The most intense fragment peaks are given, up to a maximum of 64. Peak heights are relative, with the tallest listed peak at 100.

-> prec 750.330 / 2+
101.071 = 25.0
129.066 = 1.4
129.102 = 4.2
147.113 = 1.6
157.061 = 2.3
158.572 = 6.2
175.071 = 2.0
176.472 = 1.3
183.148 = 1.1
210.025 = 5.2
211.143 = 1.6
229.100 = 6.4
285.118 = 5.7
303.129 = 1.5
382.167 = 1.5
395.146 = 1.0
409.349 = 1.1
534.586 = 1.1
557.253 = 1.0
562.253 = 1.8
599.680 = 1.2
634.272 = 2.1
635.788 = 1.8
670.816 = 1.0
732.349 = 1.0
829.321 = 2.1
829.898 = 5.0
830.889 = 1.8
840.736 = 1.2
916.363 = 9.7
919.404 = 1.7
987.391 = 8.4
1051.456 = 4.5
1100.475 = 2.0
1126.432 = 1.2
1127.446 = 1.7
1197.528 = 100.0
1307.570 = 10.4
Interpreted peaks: a1 at 101.071 | int(SS-H2O) at 157.061 | int(SS) at 175.071 | b3-H2O at 285.118 | b3 at 303.129 | y11-NH3^2+ at 634.272 | b9-NH3 at 987.391 | y10 at 1197.528
Matches:
1. QSSMEANQQGTYR: very low, 30%
Measured neutral mass: 1498.645 Da

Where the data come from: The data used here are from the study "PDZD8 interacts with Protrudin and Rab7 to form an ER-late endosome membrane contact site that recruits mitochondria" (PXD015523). The sample analysed here came from Homo sapiens. Sample details: strain: HCT116; material: cells; treatment: DSP crosslinking; extract: immunoprecipitation, on-bead tryptic digest. Protease: trypsin. Analysis was carried out on Q Exactive Plus. Charge deconvolution was applied to those fragments whose charge was readable.